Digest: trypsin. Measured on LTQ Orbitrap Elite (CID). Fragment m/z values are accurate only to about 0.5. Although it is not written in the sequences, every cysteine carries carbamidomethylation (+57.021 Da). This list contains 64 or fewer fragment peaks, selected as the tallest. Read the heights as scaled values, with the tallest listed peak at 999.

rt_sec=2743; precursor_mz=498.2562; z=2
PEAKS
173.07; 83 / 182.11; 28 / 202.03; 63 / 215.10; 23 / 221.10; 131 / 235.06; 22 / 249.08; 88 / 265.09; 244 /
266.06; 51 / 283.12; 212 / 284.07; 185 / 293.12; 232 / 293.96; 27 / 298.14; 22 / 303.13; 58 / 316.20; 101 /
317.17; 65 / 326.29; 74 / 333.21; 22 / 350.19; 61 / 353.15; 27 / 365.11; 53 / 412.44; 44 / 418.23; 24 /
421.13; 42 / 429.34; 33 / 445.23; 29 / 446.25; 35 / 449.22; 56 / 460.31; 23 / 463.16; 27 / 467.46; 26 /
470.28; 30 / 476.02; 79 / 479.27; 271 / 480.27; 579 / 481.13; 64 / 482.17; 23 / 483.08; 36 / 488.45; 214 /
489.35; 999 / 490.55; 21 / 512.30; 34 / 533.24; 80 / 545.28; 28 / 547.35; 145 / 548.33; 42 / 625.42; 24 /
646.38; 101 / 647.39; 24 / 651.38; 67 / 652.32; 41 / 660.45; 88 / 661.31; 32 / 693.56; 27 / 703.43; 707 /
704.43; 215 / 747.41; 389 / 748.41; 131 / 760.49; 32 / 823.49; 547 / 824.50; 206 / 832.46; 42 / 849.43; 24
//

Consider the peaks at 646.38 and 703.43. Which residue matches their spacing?
A residue mass of 57.02, that of glycine (G), matches the observed gap of 57.05.

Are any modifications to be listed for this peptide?
No, none.

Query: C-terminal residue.
Lysine (K)

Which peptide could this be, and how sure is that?
YEGVSALEK
Est. probability: 99%

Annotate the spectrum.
{"y4": 460.31, "y5": 547.35, "y6": 646.38, "y7": 703.43, "y8": 832.46, "b2": 293.12, "b3": 350.19, "b4": 449.22, "b8": 849.43, "a2": 265.09, "p-H2O 2+": 489.35, "y5 isotope": 548.33, "y6 isotope": 647.39, "y7 isotope": 704.43}

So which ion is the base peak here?
m/z 489.35 corresponds to p-H2O 2+, i.e. the whole peptide after loss of water.

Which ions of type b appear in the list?
b2, b3, b4 and b8.

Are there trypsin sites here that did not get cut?
No site was missed.